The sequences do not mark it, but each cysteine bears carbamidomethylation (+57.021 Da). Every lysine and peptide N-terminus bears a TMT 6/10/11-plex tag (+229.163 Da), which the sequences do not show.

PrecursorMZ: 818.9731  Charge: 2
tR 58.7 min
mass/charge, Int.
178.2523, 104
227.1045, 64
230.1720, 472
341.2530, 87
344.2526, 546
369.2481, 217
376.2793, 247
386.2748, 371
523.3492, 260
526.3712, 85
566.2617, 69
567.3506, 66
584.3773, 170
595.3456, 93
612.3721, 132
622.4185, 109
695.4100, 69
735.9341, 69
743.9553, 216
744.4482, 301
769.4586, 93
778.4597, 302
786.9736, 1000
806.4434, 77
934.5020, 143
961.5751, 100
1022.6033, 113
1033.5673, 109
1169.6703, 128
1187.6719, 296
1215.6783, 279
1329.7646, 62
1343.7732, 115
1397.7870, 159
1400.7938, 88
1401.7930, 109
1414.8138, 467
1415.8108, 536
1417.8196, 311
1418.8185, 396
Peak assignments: y1 +K (376.2793), y2 +F (523.3492), y3 +V (622.4185), b1 +R (386.2748), b3 +PE (612.3721), y6-CH4SO (961.5751), y8-CH4SO (1187.6719), b3-NH3 (595.3456), b4-CH4SO (695.4100), a3 (584.3773), p-CH4SO++ (786.9736), cleaved tag (230.1720)
ID: RPEM(ox)QQVFK, firm
PTMs: oxidation on M4
Calculated monoisotopic mass: 1635.9172 Da
Precursor error: +8.8 ppm
Backbone bonds with an ion: 5 of 8
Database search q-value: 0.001
Protein: Aspartate--tRNA(Asp/Asn) ligase (aspS, B8FQR6)
Taxon: Desulfitobacterium hafniense

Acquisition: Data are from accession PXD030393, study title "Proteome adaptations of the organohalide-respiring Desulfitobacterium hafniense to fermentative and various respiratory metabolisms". Material from Desulfitobacterium hafniense DCB-2 was analysed. Sample details: strain: DCB-2; material: cells; extract: OFF-Gel peptide fraction; fraction: 12. Digestion: trypsin. Fragmentation: HCD; instrument: Orbitrap Fusion Lumos.